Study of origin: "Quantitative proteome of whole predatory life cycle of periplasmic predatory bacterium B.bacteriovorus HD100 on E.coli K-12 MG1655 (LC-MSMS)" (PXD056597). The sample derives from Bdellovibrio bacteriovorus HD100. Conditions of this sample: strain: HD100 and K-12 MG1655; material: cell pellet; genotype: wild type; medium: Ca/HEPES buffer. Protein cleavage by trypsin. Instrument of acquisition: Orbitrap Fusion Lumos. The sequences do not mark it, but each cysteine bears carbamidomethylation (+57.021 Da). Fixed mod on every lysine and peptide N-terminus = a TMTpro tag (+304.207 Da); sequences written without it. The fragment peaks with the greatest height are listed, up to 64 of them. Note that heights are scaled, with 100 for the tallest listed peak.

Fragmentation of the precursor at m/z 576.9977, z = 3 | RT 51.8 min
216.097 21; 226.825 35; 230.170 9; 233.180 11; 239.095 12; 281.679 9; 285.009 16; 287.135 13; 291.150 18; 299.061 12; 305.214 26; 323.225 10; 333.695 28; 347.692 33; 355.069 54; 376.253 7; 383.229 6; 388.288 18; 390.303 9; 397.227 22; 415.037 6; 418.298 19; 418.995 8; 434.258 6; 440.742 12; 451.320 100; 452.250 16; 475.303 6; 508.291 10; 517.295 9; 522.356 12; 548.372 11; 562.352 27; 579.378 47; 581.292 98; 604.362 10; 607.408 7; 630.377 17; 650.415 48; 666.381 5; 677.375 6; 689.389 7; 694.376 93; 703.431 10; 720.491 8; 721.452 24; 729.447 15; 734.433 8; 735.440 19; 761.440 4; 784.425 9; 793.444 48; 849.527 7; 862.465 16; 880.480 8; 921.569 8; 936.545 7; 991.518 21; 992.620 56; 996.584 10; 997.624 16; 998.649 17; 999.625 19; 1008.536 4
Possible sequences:
1. M[Oxidation]ELVSQAAQK [secure]
Modified residues: oxidation on M1
Chemical formula: C62[13C]14H131N15[15N]4O23S
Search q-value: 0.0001
Protein match: Uncharacterized protein (Bd2456, Q6MKE2)
Position in protein: 99-108
Organism: Bdellovibrio bacteriovorus
Precursor neutral mass: 1727.971 Da
Residues the ladder does not order: none
Fragment annotation: 451.320 is y1 | 581.292 is b2 | 694.376 is b3 | 650.415 is y3 | 793.444 is b4 | 579.378 is y2 | 562.352 is y2-17 | 305.214 is tag ion | 721.452 is y4 | 991.518 is b6-17 | 216.097 is internal-SQ | 630.377 is b3-64 | 862.465 is b5-18 | 452.250 is b1 | 729.447 is b4-64 | 287.135 is internal-SQA | 281.679 is y2-17^2+ | 517.295 is b2-64 | 880.480 is b5 | 936.545 is y6 | 666.381 is a3 | 1008.536 is b6